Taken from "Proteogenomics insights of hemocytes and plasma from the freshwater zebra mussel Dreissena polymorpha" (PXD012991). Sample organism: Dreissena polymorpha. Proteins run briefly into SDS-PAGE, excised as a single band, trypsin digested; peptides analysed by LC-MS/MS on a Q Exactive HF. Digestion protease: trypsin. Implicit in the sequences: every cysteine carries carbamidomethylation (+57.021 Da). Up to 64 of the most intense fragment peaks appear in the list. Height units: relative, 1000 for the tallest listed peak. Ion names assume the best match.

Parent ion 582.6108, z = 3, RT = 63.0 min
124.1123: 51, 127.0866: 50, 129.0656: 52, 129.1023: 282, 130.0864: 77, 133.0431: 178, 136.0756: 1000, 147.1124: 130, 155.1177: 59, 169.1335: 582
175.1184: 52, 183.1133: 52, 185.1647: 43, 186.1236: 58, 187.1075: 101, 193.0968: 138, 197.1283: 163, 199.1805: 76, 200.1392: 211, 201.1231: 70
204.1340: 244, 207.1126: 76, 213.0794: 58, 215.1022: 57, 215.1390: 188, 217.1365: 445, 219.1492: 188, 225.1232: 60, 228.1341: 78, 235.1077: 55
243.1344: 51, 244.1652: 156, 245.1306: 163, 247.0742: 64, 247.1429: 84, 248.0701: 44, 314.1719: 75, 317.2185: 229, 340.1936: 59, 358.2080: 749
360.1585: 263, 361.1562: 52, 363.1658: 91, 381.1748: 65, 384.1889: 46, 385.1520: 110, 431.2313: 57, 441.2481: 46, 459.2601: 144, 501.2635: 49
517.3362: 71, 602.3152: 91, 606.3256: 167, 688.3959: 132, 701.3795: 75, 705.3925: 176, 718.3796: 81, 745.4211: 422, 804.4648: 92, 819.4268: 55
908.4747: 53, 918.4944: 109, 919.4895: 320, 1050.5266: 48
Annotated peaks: 147.11 y1 +K; 204.13 y2 +G; 317.22 y3 +L; 517.34 y5 +SI; 688.40 y7 +GN; 745.42 y8 +G; 908.47 y9 +Y; 243.13 b2 +EI; 129.10 y1-H2O; 130.09 y1-NH3; 186.12 y2-H2O; 187.11 y2-NH3; 225.12 b2-H2O; 385.15 b3-H2O; 215.14 a2; 361.16 internal ICS; 133.04 imm(C(cam)); 136.08 imm(Y)
Peptide call: EICSFGSGYGGNSILGK, leaning, 70% or EICSFGSGYGGNSLLGK, doubtful, 25%
Mass alone cannot separate the I and L versions.
Observed mass: 1744.811 Da